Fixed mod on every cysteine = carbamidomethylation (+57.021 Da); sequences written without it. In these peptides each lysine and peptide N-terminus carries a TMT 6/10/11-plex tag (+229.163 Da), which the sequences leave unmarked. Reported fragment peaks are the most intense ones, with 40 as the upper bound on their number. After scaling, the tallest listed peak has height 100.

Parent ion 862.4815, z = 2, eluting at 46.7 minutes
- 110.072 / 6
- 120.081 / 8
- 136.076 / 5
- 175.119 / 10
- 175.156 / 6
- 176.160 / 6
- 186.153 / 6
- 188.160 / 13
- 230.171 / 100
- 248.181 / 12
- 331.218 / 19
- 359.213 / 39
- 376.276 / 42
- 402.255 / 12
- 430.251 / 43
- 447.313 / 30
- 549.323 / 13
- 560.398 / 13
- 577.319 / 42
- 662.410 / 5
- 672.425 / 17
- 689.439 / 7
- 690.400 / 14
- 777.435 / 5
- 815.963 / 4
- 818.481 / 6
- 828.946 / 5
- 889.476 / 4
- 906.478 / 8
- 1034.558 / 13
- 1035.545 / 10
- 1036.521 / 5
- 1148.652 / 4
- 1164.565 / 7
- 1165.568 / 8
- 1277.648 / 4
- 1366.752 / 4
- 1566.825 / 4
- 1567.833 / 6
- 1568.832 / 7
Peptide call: EAFISEEEIAK
Confidence: 99%
Also possible: none in contention
Modified residues: only the fixed ones
Formula: C72[13C]8H128N14[15N]2O25
Calculated monoisotopic mass: 1722.9446 Da
Bonds covered: 10 of 10
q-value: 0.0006
From protein: Chromosome alignment-maintaining phosphoprotein 1 (Champ1, Q8K327)
Location: 680-690
Protein's organism: Mus musculus
Measured neutral mass: 1722.948 Da
Peak annotations: 120.081 imm F, 230.171 whole tag, 331.218 a1+, 359.213 b1+, 376.276 y1+, 402.255 a2+, 430.251 b2+, 447.313 y2+, 549.323 a3+, 560.398 y3+, 577.319 b3+, 662.410 a4+, 689.439 y4+, 690.400 b4+, 777.435 b5+, 818.481 y5+, 906.478 b6+, 1034.558 y7+, 1164.565 b8+, 1165.568 b8+ M+1, 1277.648 b9+

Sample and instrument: Organism: Mus musculus. Experimental condition: strain: C57BL/6 background; material: tibialis anterior muscle; health: mixed: healthy and Duchenne muscular dystrophy models; multiplexed genotypes: wild type, mdx, mdx52 (3 mice each); fraction: IEF fraction 24. Proteins were subjected to digestion with trypsin. The spectra come from Q Exactive, and fragmentation was by HCD.